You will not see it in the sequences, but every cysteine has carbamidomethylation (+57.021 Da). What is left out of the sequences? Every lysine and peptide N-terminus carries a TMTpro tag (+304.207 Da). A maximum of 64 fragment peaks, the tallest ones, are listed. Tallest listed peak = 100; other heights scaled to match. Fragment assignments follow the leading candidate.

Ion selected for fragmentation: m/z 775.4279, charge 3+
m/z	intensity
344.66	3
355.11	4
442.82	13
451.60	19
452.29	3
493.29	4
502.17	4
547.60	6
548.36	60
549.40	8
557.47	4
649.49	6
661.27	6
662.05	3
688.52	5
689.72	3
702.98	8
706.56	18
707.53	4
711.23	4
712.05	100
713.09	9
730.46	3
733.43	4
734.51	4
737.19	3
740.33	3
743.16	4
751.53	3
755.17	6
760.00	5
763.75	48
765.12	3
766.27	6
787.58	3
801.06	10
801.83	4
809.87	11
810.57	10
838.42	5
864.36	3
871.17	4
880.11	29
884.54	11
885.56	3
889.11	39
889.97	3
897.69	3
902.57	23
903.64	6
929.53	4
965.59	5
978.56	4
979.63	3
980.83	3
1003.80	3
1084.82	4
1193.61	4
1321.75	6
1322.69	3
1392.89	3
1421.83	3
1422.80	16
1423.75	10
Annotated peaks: 451.60 [y1 +K], 548.36 [y2 +P], 649.49 [y3 +T], 706.56 [y4 +G], 902.57 [y6 +PV], 1003.80 [y7 +T], 733.43 [b4], 978.56 [b6 +MN], 1193.61 [b8 +SQ], 1321.75 [b9 +Q], 1422.80 [b10 +T], 712.05 [b10++], 809.87 [b12++ +PV], 889.11 [b14++ +GT], 688.52 [y4-H2O], 884.54 [y6-H2O], 702.98 [b10-H2O++], 801.06 [b12-H2O++], 880.11 [b14-H2O++], 549.40 [y2 isotope], 689.72 [y4-H2O isotope], 707.53 [y4 isotope], 903.64 [y6 isotope], 979.63 [b6 isotope], 1322.69 [b9 isotope], 1423.75 [b10 isotope]
Possible sequences:
1. TEVVMNSQQTPVGTPK 99%
Chemical formula: C88[13C]14H172N22[15N]4O32S
Precursor error: -3.6 ppm

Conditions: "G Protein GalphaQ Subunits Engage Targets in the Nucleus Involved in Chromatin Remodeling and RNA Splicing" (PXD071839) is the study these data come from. Organism: Homo sapiens. The sample: strain: HEK293A; material: cells; extract: streptavidin pulldown of biotinylated proteins; multiplexed conditions: Galphaq(Q209L)-TurboID, Galphaq(wild type)-TurboID, TurboID-CaaX control. The peptides result from digestion with trypsin. Spectra were recorded on Orbitrap Fusion using CID fragmentation. Expect fragment mass errors of up to 0.5 m/z.